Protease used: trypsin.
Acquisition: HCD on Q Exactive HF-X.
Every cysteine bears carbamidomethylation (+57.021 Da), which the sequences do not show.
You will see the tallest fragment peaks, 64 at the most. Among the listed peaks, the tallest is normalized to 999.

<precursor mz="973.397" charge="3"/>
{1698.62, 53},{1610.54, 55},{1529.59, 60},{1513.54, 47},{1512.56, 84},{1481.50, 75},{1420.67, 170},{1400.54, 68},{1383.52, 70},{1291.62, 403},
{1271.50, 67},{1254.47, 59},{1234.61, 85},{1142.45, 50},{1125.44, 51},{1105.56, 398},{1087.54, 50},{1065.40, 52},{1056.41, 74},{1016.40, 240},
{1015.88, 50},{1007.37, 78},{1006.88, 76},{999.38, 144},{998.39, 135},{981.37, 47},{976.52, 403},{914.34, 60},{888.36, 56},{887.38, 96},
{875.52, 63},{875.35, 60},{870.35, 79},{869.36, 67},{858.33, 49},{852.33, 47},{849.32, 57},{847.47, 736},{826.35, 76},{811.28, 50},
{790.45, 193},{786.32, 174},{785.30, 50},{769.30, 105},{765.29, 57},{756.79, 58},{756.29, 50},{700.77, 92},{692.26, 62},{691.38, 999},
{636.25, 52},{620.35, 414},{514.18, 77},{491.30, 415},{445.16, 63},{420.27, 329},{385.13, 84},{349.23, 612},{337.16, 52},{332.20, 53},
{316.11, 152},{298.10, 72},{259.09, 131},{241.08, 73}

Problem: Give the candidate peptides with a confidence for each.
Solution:
- QAHSSSGMTEGS[Phospho]EEEGEEEGVAEAAPAR[Label:13C(6)] (0.99)

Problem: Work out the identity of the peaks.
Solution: 349.23 = y3 | 420.27 = y4 | 491.30 = y5 | 620.35 = y6 | 691.38 = y7 | 790.45 = y8 | 847.47 = y9 | 976.52 = y10 | 1105.56 = y11 | 1234.61 = y12 | 1291.62 = y13 | 1420.67 = y14 | 337.16 = b3 | 786.32 = b8 | 887.38 = b9 | 332.20 = y3-NH3 | 1087.54 = y11-H2O | 769.30 = b8-NH3 | 869.36 = b9-H2O | 999.38 = b10-NH3 | 1056.41 = b11-NH3 | 1142.45 = b12-H3PO4 | 1271.50 = b13-H3PO4 | 636.25 = b13-H3PO4^2+ | 1400.54 = b14-H3PO4 | 1481.50 = b14-NH3 | 700.77 = b14-H3PO4^2+ | 1529.59 = b15-H3PO4 | 1610.54 = b15-NH3 | 765.29 = b15-H3PO4^2+ | 858.33 = b17-H3PO4^2+ | 1015.88 = b20-H3PO4^2+ | 241.08 = EE-H2O internal | 259.09 = EE internal | 298.10 = EEG-H2O internal | 316.11 = EEG internal | 445.16 = EEEG internal

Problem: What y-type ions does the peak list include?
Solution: y3, y4, y5, y6, y7, y8, y9, y10, y11, y12, y13 and y14.

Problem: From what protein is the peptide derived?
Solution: Zinc finger protein 646 (ZNF646, O15015), residues 902 to 929.

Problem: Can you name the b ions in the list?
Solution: b3, b8 and b9.